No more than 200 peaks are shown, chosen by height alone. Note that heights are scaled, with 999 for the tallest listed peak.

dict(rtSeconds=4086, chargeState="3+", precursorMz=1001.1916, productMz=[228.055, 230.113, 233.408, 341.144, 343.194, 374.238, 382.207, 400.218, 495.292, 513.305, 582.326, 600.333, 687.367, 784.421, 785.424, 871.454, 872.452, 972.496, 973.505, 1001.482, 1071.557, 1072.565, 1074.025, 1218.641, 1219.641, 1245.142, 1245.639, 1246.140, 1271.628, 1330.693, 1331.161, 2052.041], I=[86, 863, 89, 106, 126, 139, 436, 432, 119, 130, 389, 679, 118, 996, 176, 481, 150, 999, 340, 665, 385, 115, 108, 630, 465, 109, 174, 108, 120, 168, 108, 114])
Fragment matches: y3 +NLK = 374.238, y6 +SPE = 687.367, y7 +P = 784.421, y8 +S = 871.454, y9 +T = 972.496, y10 +V = 1071.557, y11 +F = 1218.641, y20++ = 1074.025, y24++ = 1245.142, b3 +SAA = 230.113, b4 +L = 343.194, b5 +G = 400.218, b6 +I = 513.305, b7 +S = 600.333, b5-H2O = 382.207, b6-H2O = 495.292, b7-H2O = 582.326, int(PEN) = 341.144, y7 iso1 = 785.424, y8 iso1 = 872.452, y9 iso1 = 973.505, y10 iso1 = 1072.565, y11 iso1 = 1219.641, y24++ iso1 = 1245.639, y24++ iso2 = 1246.140
Possible sequences:
- SAALGISIAAAVSHGYSNIFVTSPSPENLK, fairly high, 90%
Mods: none
Chemical formula: C134H213N35O43
Calculated monoisotopic mass: 3000.5557 Da
Mass error: -0.9 ppm
Share of listed intensity explained: 87%
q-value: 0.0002
Observed mass: 3000.553 Da
Residues the ladder does not order: S1-A3, I8-A10, A11-I19, S25-E27, N28-K30

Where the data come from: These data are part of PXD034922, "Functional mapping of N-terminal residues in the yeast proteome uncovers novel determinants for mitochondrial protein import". Organism(s): Saccharomyces cerevisiae. Experimental condition: strain: BY4741; material: cells; genotype: ARD1-protein A tagged; treatment: bait Ard1p (NatA); extract: IgG affinity purification of translating ribosomes (sel-TRAP). enzyme=trypsin. Instrument and fragmentation method: Q Exactive, HCD.